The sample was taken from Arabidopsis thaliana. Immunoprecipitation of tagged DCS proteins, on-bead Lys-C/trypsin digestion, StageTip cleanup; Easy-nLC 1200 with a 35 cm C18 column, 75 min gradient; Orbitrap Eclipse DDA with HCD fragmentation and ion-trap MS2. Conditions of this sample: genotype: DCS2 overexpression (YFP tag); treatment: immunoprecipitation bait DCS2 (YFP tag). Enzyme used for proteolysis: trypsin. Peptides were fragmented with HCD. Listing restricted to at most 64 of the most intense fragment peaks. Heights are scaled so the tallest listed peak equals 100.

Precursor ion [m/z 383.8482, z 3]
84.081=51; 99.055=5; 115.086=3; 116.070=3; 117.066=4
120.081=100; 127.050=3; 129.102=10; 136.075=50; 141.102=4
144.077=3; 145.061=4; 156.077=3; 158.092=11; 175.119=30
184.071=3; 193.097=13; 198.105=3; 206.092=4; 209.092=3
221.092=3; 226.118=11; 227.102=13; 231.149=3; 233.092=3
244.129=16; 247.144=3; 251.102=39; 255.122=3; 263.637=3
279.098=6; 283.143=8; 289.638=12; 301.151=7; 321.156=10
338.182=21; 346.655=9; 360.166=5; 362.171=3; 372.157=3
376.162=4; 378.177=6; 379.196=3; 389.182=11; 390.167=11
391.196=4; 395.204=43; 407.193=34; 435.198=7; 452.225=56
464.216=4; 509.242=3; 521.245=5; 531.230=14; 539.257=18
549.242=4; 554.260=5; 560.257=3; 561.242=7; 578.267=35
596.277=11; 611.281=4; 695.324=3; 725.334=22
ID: KDYFGSGGYR
Conf.: 0.99
Other candidates: none
PTMs: none
Chemical formula: C52H72N14O16
Precursor mass error: -2.0 ppm
Share of listed intensity explained: 83%
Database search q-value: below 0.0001
Measured neutral mass: 1148.523 Da
Ions assigned: Imm-K-NH3 at 84.08; internal-GS-CO at 117.07; Imm-F at 120.08; internal-GS-H2O at 127.05; Imm-Y at 136.08; internal-GS at 145.06; y1-NH3 at 158.09; y1 at 175.12; internal-GY-CO at 193.10; y3++ at 198.11; internal-GY at 221.09; b2-H2O at 226.12; b2-NH3 at 227.10; b2 at 244.13; internal-DY-CO at 251.10; internal-DY at 279.10; y6-H2O++ at 289.64; y2-NH3 at 321.16; y2 at 338.18; a3 at 379.20; b3-H2O at 389.18; b3-NH3 at 390.17; y3 at 395.20; b3 at 407.19; y4-NH3 at 435.20; y4 at 452.23; y5-H2O at 521.25; y5 at 539.26; b4 at 554.26; y6-H2O at 578.27; y6 at 596.28; b5 at 611.28; y7-H2O at 725.33